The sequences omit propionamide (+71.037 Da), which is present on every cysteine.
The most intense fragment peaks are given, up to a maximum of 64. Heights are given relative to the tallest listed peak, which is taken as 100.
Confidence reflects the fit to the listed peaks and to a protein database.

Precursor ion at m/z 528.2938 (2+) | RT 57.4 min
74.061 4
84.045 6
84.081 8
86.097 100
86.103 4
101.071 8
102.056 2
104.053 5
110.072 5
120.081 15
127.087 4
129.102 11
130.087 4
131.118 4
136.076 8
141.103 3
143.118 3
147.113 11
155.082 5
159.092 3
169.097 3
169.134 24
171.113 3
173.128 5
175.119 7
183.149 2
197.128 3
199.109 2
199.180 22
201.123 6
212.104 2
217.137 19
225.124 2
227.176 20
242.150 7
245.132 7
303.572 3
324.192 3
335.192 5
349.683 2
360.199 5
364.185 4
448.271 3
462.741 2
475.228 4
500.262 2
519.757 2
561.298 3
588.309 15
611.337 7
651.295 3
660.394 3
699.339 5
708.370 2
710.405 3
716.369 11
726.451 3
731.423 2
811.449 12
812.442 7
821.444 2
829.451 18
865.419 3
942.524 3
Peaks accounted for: {"74.061": "immonium T", "84.081": "immonium K-17", "86.097": "immonium L/I", "104.053": "immonium M", "129.102": "y1-18", "130.087": "y1-17", "136.076": "immonium Y", "147.113": "y1", "217.137": "a2", "245.132": "b2", "335.192": "y3", "364.185": "internal TVY", "448.271": "y4", "462.741": "y8-18^2", "611.337": "y5", "710.405": "y6", "811.449": "y7"}
Ranked matches:
* LMTVYLSTK, secure
Elemental formula: C48H82N10O14S; Precursor error: -0.2 ppm; Share of listed intensity explained: 44%; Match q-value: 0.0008; Species: Bos taurus; Precursor neutral mass: 1054.573 Da

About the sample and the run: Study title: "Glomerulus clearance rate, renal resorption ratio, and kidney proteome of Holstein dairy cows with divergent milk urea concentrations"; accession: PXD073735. Sample from Bos taurus. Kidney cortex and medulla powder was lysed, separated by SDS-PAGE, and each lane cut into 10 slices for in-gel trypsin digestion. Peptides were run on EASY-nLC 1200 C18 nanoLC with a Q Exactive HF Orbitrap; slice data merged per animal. Sample conditions: strain: German Holstein; material: kidney cortex and medulla; medium: total mixed ration, 15% crude protein. Proteolysis: trypsin. Source instrument: Q Exactive HF.